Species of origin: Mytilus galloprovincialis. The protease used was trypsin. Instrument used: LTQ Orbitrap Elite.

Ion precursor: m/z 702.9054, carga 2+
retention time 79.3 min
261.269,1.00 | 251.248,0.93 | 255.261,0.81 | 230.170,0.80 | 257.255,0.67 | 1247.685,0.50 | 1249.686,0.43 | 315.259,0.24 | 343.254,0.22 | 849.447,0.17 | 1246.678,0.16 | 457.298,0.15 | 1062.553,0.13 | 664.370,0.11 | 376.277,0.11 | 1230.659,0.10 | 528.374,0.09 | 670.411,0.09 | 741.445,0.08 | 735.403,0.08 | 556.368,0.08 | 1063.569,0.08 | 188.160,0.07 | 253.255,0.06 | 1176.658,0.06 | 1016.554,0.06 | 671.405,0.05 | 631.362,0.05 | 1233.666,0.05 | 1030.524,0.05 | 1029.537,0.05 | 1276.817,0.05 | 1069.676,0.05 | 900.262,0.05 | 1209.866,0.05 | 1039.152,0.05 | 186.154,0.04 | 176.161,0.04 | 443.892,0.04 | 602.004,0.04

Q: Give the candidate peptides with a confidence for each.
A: [+229.1629]-INVNAC[+57.0215]QK[+229.1629]
ID confidence: almost certain

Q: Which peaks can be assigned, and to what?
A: 230.170 whole tag | 315.259 a(1) | 343.254 b(1) | 849.447 y(5) | 457.298 b(2) | 1062.553 y(7) | 664.370 y(3) | 376.277 y(1) | 528.374 a(3) | 670.411 b(4) | 741.445 b(5) | 735.403 y(4) | 556.368 b(3) | 1029.537 b(7)